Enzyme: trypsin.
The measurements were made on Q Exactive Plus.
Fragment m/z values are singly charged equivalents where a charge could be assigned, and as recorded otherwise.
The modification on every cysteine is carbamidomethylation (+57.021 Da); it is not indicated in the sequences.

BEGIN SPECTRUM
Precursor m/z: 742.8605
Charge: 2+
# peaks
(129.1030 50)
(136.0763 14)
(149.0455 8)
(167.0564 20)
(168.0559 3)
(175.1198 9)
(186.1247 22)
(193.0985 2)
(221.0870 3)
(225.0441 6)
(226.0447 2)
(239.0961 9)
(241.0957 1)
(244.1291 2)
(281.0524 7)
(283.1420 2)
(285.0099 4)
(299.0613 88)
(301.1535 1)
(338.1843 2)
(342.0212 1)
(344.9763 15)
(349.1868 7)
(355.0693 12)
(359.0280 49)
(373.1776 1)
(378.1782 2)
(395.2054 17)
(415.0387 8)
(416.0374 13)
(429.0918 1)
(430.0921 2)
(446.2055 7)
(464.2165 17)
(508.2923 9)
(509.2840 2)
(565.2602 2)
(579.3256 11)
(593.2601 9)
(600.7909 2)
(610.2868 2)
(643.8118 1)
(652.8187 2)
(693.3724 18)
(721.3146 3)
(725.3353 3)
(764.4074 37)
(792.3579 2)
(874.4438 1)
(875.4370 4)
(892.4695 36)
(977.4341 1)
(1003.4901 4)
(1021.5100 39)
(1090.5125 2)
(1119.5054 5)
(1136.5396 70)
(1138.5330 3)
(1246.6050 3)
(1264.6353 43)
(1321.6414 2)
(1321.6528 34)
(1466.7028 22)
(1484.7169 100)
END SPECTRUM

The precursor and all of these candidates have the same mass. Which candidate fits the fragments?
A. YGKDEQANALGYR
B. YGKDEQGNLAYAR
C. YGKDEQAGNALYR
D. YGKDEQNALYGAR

Choose A, YGKDEQANALGYR.

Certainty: confident
Fragment assignments:
136.08  imm Y
175.12  y1
186.12  internal-GK
193.10  a2
244.13  internal-KD
301.15  internal-GKD
338.18  y2
349.19  b3
378.18  y3-NH3
395.21  y3
446.21  b4-H2O
464.22  b4
508.29  y4
565.26  a5
579.33  y5
593.26  b5
652.82  y12-NH3++
693.37  y6
721.31  b6
764.41  y7
792.36  b7
875.44  y8-NH3
892.47  y8
977.43  b9
1003.49  y9-H2O
1021.51  y9
1090.51  b10
1119.51  y10-NH3
1136.54  y10
1264.64  y11
1321.65  y12
1484.72  parent